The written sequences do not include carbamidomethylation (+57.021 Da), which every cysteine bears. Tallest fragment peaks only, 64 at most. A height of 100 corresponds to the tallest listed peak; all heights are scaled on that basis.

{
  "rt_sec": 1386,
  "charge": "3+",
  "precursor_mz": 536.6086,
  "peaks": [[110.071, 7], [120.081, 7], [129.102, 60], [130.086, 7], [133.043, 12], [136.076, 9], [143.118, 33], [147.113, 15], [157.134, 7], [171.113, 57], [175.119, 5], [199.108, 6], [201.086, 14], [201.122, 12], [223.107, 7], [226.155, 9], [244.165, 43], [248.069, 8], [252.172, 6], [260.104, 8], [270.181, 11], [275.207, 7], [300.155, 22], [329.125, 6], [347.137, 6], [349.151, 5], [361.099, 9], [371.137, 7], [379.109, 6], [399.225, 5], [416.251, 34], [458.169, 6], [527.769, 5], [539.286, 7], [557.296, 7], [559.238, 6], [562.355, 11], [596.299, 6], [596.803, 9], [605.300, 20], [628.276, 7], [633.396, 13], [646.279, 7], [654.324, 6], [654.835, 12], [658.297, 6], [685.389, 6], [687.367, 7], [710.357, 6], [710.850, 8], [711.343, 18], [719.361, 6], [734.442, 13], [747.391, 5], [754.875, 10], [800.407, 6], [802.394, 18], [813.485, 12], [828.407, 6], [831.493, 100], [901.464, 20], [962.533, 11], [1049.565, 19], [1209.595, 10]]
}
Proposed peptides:
  VAEVCSMPTASTVKK - 99%
Formula: C67H118N18O23S2; Theoretical neutral mass: 1606.8059 Da; Precursor mass error: -1.2 ppm; Matched intensity: 69%; Cleavages seen: 12 of 14; Precursor neutral mass: 1606.804 Da; Order not shown by the fragments: S11-V13
Fragment annotation: y1 (147.113), y2 (275.207), y5 (562.355), y6 (633.396), y7 (734.442), y8 (831.493), y8(2+) (416.251), y9 (962.533), y10 (1049.565), y11 (1209.595), y11(2+) (605.300), y12(2+) (654.835), y13(2+) (719.361), y14(2+) (754.875), b2 (171.113), b3 (300.155), b4 (399.225), y1-H2O (129.102), y1-NH3 (130.086), y8-H2O (813.485), y11-H2O(2+) (596.299), y13-H2O(2+) (710.357), y13-NH3(2+) (710.850), b6-H2O (628.276), a2 (143.118), internal PT (199.108), internal AE (201.086), internal TV (201.122), internal CS (248.069), internal VC (260.104), internal VCS-H2O (329.125), internal VCS (347.137), internal CSM-H2O (361.099), internal CSM (379.109), internal PTASTV (557.296), imm C(cam) (133.043)

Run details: Sample conditions: run type: standard. Fragmentation technique: HCD. Origin: chemical peptide synthesis.